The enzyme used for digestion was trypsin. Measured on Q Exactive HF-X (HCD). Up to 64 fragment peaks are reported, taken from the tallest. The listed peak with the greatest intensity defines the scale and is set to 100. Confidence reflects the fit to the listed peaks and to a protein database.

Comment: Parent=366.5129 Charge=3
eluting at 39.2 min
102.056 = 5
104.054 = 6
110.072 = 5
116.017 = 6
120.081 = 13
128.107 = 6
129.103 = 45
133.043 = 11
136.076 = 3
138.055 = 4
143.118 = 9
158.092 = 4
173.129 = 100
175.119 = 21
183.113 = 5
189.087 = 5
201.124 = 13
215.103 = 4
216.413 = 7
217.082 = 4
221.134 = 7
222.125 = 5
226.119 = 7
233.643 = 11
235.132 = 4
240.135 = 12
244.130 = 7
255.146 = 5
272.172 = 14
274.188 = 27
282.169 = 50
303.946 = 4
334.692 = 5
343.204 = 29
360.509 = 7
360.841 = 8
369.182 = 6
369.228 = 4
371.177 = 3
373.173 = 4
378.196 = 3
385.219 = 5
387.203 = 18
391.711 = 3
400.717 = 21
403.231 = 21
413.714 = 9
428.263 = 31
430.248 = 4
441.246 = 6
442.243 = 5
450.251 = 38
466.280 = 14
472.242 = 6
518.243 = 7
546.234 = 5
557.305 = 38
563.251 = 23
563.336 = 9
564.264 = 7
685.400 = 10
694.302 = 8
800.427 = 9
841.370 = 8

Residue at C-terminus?
The residue is arginine (R).

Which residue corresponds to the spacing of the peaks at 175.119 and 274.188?
The interval measures 99.069 and matches valine (V), residue mass 99.068.

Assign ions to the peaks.
175.119  y1 +R
274.188  y2 +V
403.231  y3 +E
694.302  y5 +MC(cam)
841.370  y6 +F
158.092  y1-NH3
385.219  y3-H2O
546.234  y4-NH3
240.135  b2-NH3
387.203  b3-NH3
518.243  b4-NH3
360.509  precursor-H2O³⁺
360.841  precursor-NH3³⁺
102.056  Imm-E
104.054  Imm-M
120.081  Imm-F
133.043  Imm-C(cam)

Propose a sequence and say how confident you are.
QKFMC(cam)EVR
Posterior probability: 99%
Probably mixed in: SIVDKEGVPR, charge 3, m/z 367.21; its peaks: b2 201.124, y2 272.172, y4 428.263, y5 557.305, y6 685.400, y7 800.427